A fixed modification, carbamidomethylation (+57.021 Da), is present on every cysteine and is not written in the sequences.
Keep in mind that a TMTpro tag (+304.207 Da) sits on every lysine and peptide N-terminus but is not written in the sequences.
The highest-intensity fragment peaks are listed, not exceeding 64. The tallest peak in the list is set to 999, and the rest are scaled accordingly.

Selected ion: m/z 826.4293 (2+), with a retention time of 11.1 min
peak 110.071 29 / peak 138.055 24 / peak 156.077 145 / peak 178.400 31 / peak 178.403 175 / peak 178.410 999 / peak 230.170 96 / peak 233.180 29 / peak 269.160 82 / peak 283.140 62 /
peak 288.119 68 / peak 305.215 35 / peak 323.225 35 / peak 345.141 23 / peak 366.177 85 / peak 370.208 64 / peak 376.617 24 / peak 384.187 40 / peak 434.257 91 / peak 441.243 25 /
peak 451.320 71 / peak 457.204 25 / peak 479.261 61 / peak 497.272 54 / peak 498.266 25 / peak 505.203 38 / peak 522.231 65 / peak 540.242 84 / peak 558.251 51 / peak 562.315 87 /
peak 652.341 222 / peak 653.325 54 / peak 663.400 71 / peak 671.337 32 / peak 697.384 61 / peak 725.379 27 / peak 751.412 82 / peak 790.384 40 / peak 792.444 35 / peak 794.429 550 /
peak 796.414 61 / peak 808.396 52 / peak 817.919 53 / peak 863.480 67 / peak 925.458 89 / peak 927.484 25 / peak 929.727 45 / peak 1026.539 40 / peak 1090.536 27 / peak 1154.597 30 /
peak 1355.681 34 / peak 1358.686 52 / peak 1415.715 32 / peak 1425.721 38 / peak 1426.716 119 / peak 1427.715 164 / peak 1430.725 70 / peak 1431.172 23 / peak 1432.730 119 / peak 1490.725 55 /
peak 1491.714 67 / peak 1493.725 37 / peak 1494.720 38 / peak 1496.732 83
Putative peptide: EQYAEM(ox)EK
How sure: very likely
Mass error: +1.2 ppm | Backbone bonds with an ion: 6 of 7 | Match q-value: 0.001 | From protein: Biogenesis of lysosome-related organelles complex 1 subunit 5 (BLOC1S5, Q8TDH9) | Protein positions: 172-179 | Protein's organism: Homo sapiens | Measured neutral mass: 1650.844 Da
Assignments: tag ion (305.22) | b1 (434.26) | y1 (451.32) | b2 (562.32) | y3-CH4SO (663.40) | a3 (697.38) | b3 (725.38) | y4-CH4SO (792.44) | parent-CH4SO++ (794.43) | b4 (796.41) | parent-NH3++ (817.92) | y5-CH4SO (863.48) | b5 (925.46) | y5 (927.48) | y6-CH4SO (1026.54) | y6 (1090.54) | y7-CH4SO (1154.60)

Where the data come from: The sample analysed here came from Homo sapiens. Enzyme: trypsin. The instrument was Orbitrap Fusion Lumos, and the fragmentation method was HCD.